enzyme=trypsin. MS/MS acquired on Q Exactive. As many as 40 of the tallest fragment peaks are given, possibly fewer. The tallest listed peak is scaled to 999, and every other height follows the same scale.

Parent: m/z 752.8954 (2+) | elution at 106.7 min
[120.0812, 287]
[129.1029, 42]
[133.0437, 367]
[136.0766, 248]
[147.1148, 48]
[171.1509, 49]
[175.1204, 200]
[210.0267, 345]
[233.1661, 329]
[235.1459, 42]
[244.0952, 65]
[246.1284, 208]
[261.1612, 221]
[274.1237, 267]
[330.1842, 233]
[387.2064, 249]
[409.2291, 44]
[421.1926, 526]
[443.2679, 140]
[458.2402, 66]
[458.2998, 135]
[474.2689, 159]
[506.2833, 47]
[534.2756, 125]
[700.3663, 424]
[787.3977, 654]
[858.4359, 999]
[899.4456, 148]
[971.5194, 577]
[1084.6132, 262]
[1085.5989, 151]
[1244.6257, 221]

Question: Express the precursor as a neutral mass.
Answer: Take the m/z, subtract 1.00728, multiply what remains by 2, and you get 1503.776 Da.

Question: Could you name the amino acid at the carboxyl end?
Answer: Arginine (R).

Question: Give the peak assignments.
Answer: {"120.0812": "immonium F", "133.0437": "immonium C(cam)", "175.1204": "y1", "233.1661": "a2", "246.1284": "int. LC(cam)-28", "261.1612": "b2", "274.1237": "int. LC(cam)", "387.2064": "int. LC(cam)L", "421.1926": "b3", "474.2689": "y4", "506.2833": "a4", "534.2756": "b4", "700.3663": "y6", "787.3977": "y7", "858.4359": "y8", "971.5194": "y9", "1084.6132": "y10", "1244.6257": "y11"}

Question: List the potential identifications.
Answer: FLC(cam)LLASPEGIER [99%]